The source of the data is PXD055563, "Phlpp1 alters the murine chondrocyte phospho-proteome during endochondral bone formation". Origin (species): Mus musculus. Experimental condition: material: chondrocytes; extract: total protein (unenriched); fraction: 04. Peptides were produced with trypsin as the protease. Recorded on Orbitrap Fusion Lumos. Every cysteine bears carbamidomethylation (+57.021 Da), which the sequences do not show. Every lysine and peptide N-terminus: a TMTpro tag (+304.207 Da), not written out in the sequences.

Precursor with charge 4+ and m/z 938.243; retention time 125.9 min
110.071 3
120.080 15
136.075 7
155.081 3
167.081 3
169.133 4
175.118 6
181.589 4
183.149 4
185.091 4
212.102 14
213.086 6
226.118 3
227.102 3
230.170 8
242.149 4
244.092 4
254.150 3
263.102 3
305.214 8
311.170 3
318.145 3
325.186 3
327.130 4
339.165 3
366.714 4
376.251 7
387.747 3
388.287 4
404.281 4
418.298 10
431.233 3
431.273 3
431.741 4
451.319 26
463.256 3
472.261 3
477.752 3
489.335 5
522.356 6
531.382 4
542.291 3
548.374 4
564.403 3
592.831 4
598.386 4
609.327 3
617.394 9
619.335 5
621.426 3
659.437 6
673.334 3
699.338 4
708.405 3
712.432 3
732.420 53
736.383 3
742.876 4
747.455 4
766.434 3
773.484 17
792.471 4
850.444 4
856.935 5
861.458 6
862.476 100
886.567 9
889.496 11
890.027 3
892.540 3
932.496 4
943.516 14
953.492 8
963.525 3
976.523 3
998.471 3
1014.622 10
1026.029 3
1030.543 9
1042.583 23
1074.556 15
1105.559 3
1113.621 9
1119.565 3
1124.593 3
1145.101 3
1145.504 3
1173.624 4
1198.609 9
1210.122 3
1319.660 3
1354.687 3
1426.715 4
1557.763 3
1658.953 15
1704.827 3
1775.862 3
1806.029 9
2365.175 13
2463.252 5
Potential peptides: no reliable match
Measured neutral mass: 3748.943 Da